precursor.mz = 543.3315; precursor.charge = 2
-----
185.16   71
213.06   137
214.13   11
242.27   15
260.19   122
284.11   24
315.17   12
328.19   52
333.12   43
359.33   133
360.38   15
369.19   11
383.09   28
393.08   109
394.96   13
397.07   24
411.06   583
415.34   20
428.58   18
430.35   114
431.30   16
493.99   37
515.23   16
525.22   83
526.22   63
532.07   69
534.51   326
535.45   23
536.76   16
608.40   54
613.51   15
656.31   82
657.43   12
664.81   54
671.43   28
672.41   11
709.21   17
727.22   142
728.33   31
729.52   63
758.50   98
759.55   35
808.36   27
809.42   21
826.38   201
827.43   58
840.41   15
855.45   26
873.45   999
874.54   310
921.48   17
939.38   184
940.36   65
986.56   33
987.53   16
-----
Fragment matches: 260.19 is y2; 359.33 is y3; 430.35 is y4; 671.43 is y6; 758.50 is y7; 873.45 is y8; 986.56 is y9; 493.99 is y9^2+; 213.06 is b2; 328.19 is b3; 656.31 is b6; 727.22 is b7; 826.38 is b8; 939.38 is b9; 855.45 is y8-H2O; 397.07 is b4-H2O; 525.22 is b5-H2O; 808.36 is b8-H2O; 185.16 is a2; 534.51 is parent-H2O^2+; 360.38 is y3 isotope; 431.30 is y4 isotope; 657.43 is b6 isotope; 672.41 is y6 isotope; 728.33 is b7 isotope; 759.55 is y7 isotope; 827.43 is b8 isotope; 874.54 is y8 isotope; 940.36 is b9 isotope; 987.53 is y9 isotope
Best match: VLDSQLAVLK
Reliability: 0.99
Share of listed intensity explained: 72%
Cleavages seen: 8 of 9
Protein: TldD protein (SAMN02745229_00647, A0A1M5TXM7)
Location: 95-104
Taxon: Butyrivibrio fibrisolvens
Precursor neutral mass: 1084.648 Da

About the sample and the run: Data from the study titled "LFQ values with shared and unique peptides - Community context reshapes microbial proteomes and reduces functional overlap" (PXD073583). Sample conditions: medium: YCFA medium. Cleaved with trypsin. MS2 fragmentation method: CID. Fragment m/z values are accurate only to about 0.5.